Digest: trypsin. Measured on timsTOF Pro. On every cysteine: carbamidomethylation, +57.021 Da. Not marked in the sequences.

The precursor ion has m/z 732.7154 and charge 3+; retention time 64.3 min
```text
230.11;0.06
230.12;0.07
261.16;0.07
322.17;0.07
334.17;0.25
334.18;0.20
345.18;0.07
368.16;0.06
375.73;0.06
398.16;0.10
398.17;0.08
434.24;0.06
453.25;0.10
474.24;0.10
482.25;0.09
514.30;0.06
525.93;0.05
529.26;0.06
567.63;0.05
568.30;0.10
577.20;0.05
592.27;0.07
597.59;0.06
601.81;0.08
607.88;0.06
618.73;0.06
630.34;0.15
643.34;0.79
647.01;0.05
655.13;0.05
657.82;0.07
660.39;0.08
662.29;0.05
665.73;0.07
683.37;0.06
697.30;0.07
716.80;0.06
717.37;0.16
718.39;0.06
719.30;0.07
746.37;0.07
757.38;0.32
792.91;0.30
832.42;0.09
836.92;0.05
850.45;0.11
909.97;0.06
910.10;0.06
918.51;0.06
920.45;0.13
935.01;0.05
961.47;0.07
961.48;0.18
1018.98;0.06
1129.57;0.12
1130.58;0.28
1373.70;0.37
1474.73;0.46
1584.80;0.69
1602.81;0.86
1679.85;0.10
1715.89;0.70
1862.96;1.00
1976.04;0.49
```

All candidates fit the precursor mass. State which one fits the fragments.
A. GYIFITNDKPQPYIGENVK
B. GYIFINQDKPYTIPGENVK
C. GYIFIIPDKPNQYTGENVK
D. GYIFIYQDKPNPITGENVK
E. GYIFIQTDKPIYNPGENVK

Answer: E
b and y ions matched: 5 for A, 7 for B, 5 for C, 6 for D and 12 for E.

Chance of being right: 99%
Fragment assignments: 1862.96 -> y16, 1602.81 -> y14, 643.34 -> y6, 1715.89 -> y15, 1584.80 -> y14-H2O, 1976.04 -> y17, 1474.73 -> y13, 1373.70 -> y12, 757.38 -> y7, 792.91 -> y14-H2O^2, 1130.58 -> y10, 334.17 -> b3, 630.34 -> b11-NH3^2, 920.45 -> y8, 261.16 -> internal-IF, 322.17 -> y6^2, 345.18 -> internal-TDK, 529.26 -> y5-NH3, 230.11 -> internal-QT